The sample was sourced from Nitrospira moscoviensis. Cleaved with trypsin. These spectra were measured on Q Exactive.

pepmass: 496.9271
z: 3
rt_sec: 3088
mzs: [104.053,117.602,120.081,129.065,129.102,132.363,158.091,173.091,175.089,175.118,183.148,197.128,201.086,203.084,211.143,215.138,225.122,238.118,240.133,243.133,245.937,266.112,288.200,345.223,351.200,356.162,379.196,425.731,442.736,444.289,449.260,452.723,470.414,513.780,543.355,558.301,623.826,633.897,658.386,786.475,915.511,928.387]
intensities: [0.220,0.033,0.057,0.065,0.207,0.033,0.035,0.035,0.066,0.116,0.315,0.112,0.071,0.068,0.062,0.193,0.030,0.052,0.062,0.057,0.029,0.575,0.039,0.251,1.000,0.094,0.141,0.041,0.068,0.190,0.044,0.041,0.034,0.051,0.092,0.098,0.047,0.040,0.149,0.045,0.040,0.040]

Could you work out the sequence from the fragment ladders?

Neutral precursor mass: 1487.759 Da, from m/z 496.9271 at charge 3+.

Reading the y ions from the C-terminus, with water plus a proton (19.018) as the start:
y1 175.118: +156.100 = R
y2 288.200: +113.082 = L/I
y3 345.223: +57.023 = G
y4 444.289: +99.066 = V
y5 543.355: +99.066 = V
y6 658.386: +115.031 = D
y7 786.475: +128.089 = K
y8 915.511: +129.036 = E
Last y ion to whole peptide (MH+): 573.26 = a stretch of undetermined residues

Sequence with mass gaps: <gap 573.26>EKDVVGLR. Read L as L or I.

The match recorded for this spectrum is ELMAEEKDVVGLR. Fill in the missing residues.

ELMAE accounts for the 573.26 gap (calc. 573.247).
Calculated mass 1487.765 Da; observed 1487.759 Da.

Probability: 99%
Assigned peaks: {"345.223": "y3", "104.053": "M immonium", "215.138": "a2", "444.289": "y4", "658.386": "y6", "175.118": "y1", "558.301": "y10^2", "356.162": "b3-H2O", "543.355": "y5", "243.133": "b2", "513.780": "y9-H2O^2", "623.826": "y11^2", "786.475": "y7", "449.260": "y8-H2O^2", "928.387": "b8-H2O", "915.511": "y8", "288.200": "y2", "158.091": "y1-NH3", "225.122": "b2-H2O"}